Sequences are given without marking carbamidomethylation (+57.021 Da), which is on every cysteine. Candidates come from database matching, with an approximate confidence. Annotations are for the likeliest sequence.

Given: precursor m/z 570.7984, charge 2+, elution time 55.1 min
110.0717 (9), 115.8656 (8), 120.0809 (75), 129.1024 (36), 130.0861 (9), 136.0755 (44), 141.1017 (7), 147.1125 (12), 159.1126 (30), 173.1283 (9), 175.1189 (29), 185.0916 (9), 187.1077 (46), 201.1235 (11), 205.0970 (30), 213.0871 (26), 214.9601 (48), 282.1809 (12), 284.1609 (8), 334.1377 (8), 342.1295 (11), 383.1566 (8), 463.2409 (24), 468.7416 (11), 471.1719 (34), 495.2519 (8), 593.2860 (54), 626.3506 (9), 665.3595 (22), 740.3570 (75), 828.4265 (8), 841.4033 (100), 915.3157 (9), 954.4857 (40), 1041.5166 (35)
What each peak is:
| m/z | ion |
|---|---|
| 175.1189 | y1 |
| 593.2860 | y5 |
| 740.3570 | y6 |
| 841.4033 | y7 |
| 954.4857 | y8 |
| 1041.5166 | y9 |
| 187.1077 | b2 |
| 468.7416 | y8-H2O++ |
| 282.1809 | b3-H2O |
| 159.1126 | a2 |
| 173.1283 | internal SL-CO |
| 201.1235 | internal SL |
| 120.0809 | immonium F |
Hits: {"VSLTFTTSER": "almost certain, 99%"}
Theoretical neutral mass: 1139.5823 Da
Bonds covered: 6 of 9
Source protein: Obscurin-like protein 1 (Obsl1, D3YYU8)
Residues: 724-733
Observed mass: 1139.582 Da
Residues whose order the peaks leave open: T6-E9

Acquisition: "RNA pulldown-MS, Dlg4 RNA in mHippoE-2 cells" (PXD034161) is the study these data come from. Species: Mus musculus. The sample: strain: mHippoE-2; material: hippocampal cell line lysate; extract: RNA pulldown, streptavidin-agarose, biotin elution. Digestion was done with trypsin. The instrument in this experiment was Q Exactive HF.